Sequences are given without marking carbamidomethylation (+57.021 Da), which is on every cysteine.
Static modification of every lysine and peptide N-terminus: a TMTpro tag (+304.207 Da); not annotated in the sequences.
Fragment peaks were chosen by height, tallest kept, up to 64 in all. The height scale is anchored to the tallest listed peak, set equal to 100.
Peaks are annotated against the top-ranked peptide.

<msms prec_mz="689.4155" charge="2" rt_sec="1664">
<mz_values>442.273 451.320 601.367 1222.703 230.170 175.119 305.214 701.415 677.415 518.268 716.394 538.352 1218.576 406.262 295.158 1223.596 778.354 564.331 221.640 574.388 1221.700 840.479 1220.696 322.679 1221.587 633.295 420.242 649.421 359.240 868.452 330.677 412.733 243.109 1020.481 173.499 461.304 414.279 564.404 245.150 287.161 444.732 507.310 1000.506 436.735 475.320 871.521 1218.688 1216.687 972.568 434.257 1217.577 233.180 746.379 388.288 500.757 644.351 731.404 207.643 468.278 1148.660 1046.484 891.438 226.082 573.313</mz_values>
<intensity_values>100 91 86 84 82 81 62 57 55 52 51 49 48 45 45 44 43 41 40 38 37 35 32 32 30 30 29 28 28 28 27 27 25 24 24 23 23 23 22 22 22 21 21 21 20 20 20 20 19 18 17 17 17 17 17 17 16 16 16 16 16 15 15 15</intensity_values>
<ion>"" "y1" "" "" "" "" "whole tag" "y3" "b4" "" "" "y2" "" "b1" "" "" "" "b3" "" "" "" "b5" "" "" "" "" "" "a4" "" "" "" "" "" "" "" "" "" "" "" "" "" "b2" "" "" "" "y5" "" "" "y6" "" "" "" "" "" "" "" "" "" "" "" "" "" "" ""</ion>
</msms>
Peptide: TTGIYSK [99%]
Modifications: only the fixed ones
Mass error: +0.3 ppm
Explained intensity: 24%
Backbone bonds with an ion: 6 of 6
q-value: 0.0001
Measured neutral mass: 1376.816 Da
Another precursor seems to contribute: NEDDLELAR (2+), giving y1 175.12, y3 359.24, y5 601.37, y6 716.39, b4 778.35, b5 891.44, b6 1020.48

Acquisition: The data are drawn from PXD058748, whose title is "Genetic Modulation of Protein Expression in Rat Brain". Derived from Rattus norvegicus. Recorded for this sample: material: whole brain. Enzymatic digestion was performed using trypsin. The instrument in this experiment was Orbitrap Fusion; ions were fragmented by HCD.